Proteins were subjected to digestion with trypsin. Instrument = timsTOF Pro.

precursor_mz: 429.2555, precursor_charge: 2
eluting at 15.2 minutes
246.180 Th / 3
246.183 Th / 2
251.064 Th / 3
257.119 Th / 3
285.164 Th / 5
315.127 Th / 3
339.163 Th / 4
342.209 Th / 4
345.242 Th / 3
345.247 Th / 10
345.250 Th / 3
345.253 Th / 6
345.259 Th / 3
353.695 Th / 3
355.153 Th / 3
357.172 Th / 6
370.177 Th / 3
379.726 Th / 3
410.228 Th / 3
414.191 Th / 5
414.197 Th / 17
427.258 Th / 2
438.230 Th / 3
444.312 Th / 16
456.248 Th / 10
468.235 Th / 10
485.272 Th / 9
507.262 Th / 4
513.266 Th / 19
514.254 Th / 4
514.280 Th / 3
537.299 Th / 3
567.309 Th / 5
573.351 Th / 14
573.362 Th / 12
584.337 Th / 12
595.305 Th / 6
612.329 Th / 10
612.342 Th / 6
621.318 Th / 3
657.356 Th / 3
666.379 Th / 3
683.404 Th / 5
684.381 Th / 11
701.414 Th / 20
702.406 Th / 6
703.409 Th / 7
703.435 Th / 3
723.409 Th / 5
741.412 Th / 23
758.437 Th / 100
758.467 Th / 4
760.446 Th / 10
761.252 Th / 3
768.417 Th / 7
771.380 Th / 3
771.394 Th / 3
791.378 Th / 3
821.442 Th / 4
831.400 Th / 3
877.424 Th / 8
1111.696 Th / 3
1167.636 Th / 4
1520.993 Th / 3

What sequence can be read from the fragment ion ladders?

Precursor m/z 429.2555 at 2+ works out to 856.496 Da neutral mass.

y series | from C-terminus | start H2O + H+ (19.018):
y2 246.180: +227.162 = a gap consistent with K + V
y3 345.250: +99.070 = V
y4 444.312: +99.062 = V
y5 573.362: +129.050 = E
y6 701.414: +128.052 = Q
y7 758.437: +57.023 = G
Final y -> MH+: 99.07 = V

From the N-terminus, the b series, with one proton (1.007) as its origin:
b ion 414.197: +413.190 = residues left unassigned
b ion 513.266: +99.069 = V
b ion 612.329: +99.063 = V
Remainder from the last b ion to MH+ minus water: 227.16 = a gap consistent with K + V

Partial sequence: VGQEVV[227.162 Da].

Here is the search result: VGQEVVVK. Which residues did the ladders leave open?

Gap 227.162 -> VK (227.163)
The whole peptide comes to 856.502 Da, against 856.496 measured.

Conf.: 99%
Annotated peaks: {"246.180": "y2 +VK", "345.250": "y3 +V", "444.312": "y4 +V", "573.362": "y5 +E", "701.414": "y6 +Q", "758.437": "y7 +G", "379.726": "y7²⁺", "414.197": "b4", "513.266": "b5 +V", "612.329": "b6 +V", "683.404": "y6-H2O", "684.381": "y6-NH3", "342.209": "y6-H2O²⁺", "741.412": "y7-NH3", "595.305": "b6-NH3", "485.272": "a5", "584.337": "a6", "315.127": "internal GQE"}